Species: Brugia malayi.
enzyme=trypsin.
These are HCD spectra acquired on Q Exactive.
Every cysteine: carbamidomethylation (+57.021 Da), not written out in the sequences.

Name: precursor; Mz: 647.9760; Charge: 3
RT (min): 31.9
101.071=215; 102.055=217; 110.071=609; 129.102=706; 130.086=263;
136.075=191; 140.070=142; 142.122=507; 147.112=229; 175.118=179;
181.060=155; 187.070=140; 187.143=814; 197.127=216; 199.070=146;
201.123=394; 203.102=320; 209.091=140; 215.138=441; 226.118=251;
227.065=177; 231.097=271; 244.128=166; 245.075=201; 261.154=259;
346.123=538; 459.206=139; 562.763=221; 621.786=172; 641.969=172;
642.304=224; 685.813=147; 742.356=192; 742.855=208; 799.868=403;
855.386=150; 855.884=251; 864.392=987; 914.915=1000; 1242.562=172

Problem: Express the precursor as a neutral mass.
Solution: That works out to 1940.906 Da: (m/z − 1.00728) × 3.

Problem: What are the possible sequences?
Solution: ITEDLQGEEDKTNHANK - 99%

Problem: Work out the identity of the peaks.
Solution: 101.07 (imm(Q)), 102.06 (imm(E)), 110.07 (imm(H)), 129.10 (y1-H2O), 130.09 (y1-NH3), 147.11 (y1), 187.07 (internal GE), 187.14 (a2), 197.13 (b2-H2O), 203.10 (internal TE-CO), 215.14 (b2), 227.07 (internal ED-H2O), 231.10 (internal TE), 244.13 (y2-NH3), 245.08 (internal ED), 261.15 (y2), 346.12 (internal TED), 459.21 (b4), 621.79 (y11++), 641.97 (precursor-H2O+++), 642.30 (precursor-NH3+++), 685.81 (y12++), 742.36 (y13++), 742.86 (y13++ iso1), 799.87 (y14++), 855.39 (y15-H2O++), 855.88 (y15-NH3++), 864.39 (y15++), 914.92 (y16++), 1242.56 (y11)

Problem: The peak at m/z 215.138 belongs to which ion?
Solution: You are looking at b2 at m/z 215.138, which corresponds to the first 2 residues (IT), charge 1+.